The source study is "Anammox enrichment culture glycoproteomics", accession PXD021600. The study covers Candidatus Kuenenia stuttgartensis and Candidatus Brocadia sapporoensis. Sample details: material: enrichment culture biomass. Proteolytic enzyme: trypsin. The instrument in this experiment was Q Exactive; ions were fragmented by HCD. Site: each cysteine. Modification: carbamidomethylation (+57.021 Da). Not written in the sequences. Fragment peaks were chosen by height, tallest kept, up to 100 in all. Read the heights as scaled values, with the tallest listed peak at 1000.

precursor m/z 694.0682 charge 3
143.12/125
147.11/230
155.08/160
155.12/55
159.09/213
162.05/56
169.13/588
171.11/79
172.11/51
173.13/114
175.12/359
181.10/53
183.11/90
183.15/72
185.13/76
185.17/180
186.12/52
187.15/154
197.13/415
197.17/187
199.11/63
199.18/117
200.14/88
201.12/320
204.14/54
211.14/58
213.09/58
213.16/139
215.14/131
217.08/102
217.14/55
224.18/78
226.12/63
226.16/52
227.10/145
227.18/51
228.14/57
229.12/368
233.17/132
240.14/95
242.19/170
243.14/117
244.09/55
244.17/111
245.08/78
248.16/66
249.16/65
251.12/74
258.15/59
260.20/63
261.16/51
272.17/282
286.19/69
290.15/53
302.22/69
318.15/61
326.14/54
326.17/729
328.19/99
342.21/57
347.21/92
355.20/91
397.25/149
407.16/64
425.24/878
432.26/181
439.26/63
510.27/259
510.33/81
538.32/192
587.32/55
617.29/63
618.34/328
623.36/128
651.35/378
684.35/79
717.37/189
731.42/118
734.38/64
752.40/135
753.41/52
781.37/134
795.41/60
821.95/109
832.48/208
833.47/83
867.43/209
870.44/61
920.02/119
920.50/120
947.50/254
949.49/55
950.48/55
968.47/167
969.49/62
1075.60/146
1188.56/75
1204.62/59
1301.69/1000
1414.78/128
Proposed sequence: KIPVEVIPEKDTLWGLSR (99%)
Intensity explained: 40% | Backbone bonds with an ion: 11 of 17 | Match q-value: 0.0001 | Observed mass: 2079.183 Da | Order not fixed by the main ion series: K1-I2, P3-V4, E5-V6, P8-E9, G15-S17
Labelled peaks: 159.09 = Imm-W, 175.12 = y(1), 211.14 = b(4)-NH3++, 224.18 = b(2)-H2O, 240.14 = int GLS-H2O, 242.19 = b(2), 258.15 = int GLS, 326.17 = int PVE, 328.19 = int VEV, 342.21 = int EVI, 355.20 = int PEK, 425.24 = int PVEV, 432.26 = y(4), 439.26 = int IPVE, 618.34 = y(5), 651.35 = y(11)++, 731.42 = y(6), 821.95 = y(14)++, 832.48 = y(7), 920.02 = y(16)++, 947.50 = y(8), 1075.60 = y(9), 1301.69 = y(11), 1414.78 = y(12)